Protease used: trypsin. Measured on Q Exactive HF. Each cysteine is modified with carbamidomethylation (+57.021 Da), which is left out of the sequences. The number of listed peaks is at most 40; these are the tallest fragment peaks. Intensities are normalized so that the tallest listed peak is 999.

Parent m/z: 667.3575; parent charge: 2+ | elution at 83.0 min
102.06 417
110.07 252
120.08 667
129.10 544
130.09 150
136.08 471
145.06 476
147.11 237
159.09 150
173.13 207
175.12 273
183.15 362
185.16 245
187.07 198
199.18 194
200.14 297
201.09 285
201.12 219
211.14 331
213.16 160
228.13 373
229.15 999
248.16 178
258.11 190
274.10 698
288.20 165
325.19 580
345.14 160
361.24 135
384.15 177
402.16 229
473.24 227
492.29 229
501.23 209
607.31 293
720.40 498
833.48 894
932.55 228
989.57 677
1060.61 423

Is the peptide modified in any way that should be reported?
Nope.

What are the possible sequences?
SGEAGVILDMLTK
Match confidence: near certain

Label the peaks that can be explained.
147.11 (y_1); 248.16 (y_2); 361.24 (y_3); 492.29 (y_4); 607.31 (y_5); 720.40 (y_6); 833.48 (y_7); 932.55 (y_8); 989.57 (y_9); 1060.61 (y_10); 145.06 (b_2); 274.10 (b_3); 345.14 (b_4); 402.16 (b_5); 501.23 (b_6); 129.10 (y_1-H2O); 130.09 (y_1-NH3); 384.15 (b_5-H2O); 473.24 (a_6); 185.16 (int VI-CO); 187.07 (int GE); 201.09 (int EA); 213.16 (int VI); 228.13 (int AGV); 258.11 (int GEA); 102.06 (imm. E)